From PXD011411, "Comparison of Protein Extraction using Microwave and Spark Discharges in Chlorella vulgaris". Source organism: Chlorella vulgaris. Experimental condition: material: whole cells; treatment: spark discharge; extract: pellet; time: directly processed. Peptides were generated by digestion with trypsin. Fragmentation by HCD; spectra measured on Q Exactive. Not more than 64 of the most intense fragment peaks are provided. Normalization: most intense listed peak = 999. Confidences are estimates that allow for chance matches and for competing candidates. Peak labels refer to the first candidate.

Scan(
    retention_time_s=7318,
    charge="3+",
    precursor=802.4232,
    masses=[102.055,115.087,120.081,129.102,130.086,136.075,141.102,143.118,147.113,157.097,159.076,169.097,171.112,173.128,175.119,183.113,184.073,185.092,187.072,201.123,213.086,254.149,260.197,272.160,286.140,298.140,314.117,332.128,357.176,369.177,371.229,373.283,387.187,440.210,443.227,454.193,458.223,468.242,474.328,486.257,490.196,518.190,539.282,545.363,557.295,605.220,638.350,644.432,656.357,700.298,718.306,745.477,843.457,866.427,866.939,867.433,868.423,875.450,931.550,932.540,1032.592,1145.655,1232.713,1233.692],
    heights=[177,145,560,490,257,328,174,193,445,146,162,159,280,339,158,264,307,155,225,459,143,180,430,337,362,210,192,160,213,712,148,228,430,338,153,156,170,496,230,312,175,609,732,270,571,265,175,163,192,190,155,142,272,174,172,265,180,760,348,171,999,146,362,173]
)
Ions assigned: 147.113 = y1 | 260.197 = y2 | 373.283 = y3 | 474.328 = y4 | 545.363 = y5 | 644.432 = y6 | 745.477 = y7 | 931.550 = y9 | 1032.592 = y10 | 1232.713 = y12 | 875.450 = y17++ | 187.072 = b2 | 286.140 = b3 | 387.187 = b4 | 486.257 = b5 | 557.295 = b6 | 656.357 = b7 | 129.102 = y1-H2O | 130.086 = y1-NH3 | 843.457 = y17-CH4SO++ | 866.939 = y17-NH3++ | 369.177 = b4-H2O | 468.242 = b5-H2O | 539.282 = b6-H2O | 638.350 = b7-H2O | 159.076 = a2 | 143.118 = int(VA-CO) | 157.097 = int(PS-CO) | 171.112 = int(VA) | 173.128 = int(VT-CO) | 183.113 = int(VT-H2O) | 185.092 = int(PS) | 201.123 = int(VT) | 254.149 = int(TVA-H2O) | 272.160 = int(TVA) | 314.117 = int(PSM(+15.99)-H2O) | 332.128 = int(PSM(+15.99)) | 371.229 = int(VTVA) | 518.190 = int(PSM(+15.99)GE) | 605.220 = int(PSM(+15.99)GES) | 102.055 = E immonium | 867.433 = y17-NH3++ 13C
Assignment: ADVTVAVPSM(+15.99)GESITEGTVATILK
Probability: 0.98
Chemical formula: C103H177N25O38S
Calculated monoisotopic mass: 2404.2407 Da
Matched intensity: 75%
Backbone bonds with an ion: 16 of 23
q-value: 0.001
Source protein: dihydrolipoyllysine-residue succinyltransferase (D9Q98_006027, A0A9D4TXB7)
Organism: Chlorella vulgaris
Cleavage: one end was not made by the enzyme
Stretches of unproven order: A1-D2, P8-E12, S13-I14, E16-G17